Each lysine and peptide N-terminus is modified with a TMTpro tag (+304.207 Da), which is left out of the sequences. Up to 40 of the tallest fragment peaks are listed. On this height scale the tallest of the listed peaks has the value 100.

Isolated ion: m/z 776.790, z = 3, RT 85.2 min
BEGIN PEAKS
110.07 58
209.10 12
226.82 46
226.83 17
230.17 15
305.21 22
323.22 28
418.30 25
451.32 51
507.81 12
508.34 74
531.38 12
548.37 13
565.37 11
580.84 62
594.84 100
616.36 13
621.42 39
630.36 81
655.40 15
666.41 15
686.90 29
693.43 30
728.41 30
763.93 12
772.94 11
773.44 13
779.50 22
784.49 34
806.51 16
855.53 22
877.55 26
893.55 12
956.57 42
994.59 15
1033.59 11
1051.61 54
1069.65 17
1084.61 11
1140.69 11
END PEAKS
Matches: {"LFTLNTGHAITAYLGK": "high, 99%"}
Mods: only the fixed ones; Molecular formula: C96[13C]14H176N22[15N]4O28; Monoisotopic mass: 2327.3498 Da; Neutral mass: 2327.348 Da
Identified fragments: 451.32 is y1, 508.34 is y2, 621.42 is y3, 784.49 is y4, 855.53 is y5, 956.57 is y6, 1069.65 is y7, 1140.69 is y8, 418.30 is b1, 565.37 is b2, 666.41 is b3, 779.50 is b4, 893.55 is b5, 994.59 is b6, 1051.61 is b7, 594.84 is b8^2, 630.36 is b9^2, 686.90 is b10^2, 772.94 is b12^2, 1033.59 is b7-H2O, 728.41 is b11-H2O^2, 763.93 is b12-H2O^2, 209.10 is internal-HA, 110.07 is H immonium, 305.21 is cleaved tag, 773.44 is b12^2 M+1

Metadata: The enzyme used for digestion was trypsin. MS used: Orbitrap Fusion Lumos.